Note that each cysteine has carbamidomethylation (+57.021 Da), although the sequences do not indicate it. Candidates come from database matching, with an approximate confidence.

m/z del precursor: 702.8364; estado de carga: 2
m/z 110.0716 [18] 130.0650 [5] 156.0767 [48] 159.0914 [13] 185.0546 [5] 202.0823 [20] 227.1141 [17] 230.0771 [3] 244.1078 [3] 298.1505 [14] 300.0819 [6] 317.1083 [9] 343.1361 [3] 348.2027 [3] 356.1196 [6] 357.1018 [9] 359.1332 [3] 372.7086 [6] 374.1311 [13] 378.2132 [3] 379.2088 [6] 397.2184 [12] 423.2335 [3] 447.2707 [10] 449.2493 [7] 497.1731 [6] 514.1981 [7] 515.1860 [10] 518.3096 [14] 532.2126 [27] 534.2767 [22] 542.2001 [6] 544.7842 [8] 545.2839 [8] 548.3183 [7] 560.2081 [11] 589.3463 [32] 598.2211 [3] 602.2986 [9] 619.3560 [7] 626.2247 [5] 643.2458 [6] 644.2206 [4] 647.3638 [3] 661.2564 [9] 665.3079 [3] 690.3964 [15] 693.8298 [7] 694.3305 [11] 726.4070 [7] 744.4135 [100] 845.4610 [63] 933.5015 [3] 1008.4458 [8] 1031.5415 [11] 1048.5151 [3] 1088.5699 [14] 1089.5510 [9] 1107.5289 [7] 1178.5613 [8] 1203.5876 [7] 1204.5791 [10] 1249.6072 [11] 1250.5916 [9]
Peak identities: 110.0716: imm(H), 156.0767: y(1), 159.0914: imm(W), 185.0546: b(2)-17, 202.0823: b(2), 227.1141: y(2), 230.0771: int. ND, 244.1078: int. GW, 298.1505: y(3), 300.0819: b(3)-17, 317.1083: b(3), 348.2027: int. PLH, 356.1196: b(4)-18, 357.1018: b(4)-17, 359.1332: int. DGW, 372.7086: y(7)^2, 374.1311: b(4), 379.2088: y(4)-18, 397.2184: y(4), 423.2335: y(8)^2, 447.2707: int. PLHV, 449.2493: int. TPLH, 518.3096: int. PLHVA, 532.2126: a(5), 534.2767: y(5), 542.2001: b(5)-18, 544.7842: y(10)^2, 545.2839: y(10)^2 isotope, 560.2081: b(5), 589.3463: int. PLHVAA, 602.2986: y(11)^2, 643.2458: b(6)-18, 647.3638: y(6), 661.2564: b(6), 693.8298: precursor-18^2, 694.3305: precursor-18^2 isotope, 744.4135: y(7), 845.4610: y(8), 1008.4458: b(9), 1031.5415: y(9), 1088.5699: y(10), 1107.5289: b(10), 1178.5613: b(11), 1203.5876: y(11)
Peptide: SNDGWTPLHVAAH (very high, 99%)
Modifications: none
Error: +0.0 ppm
Cleavages seen: 11 of 12
From protein: Ankyrin repeat and SOCS box protein 7 (ASB7, Q9H672)
Residues: 114-126
Order not fixed by the main ion series: S1-N2

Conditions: Species: Homo sapiens. Spectra were acquired by HCD fragmentation.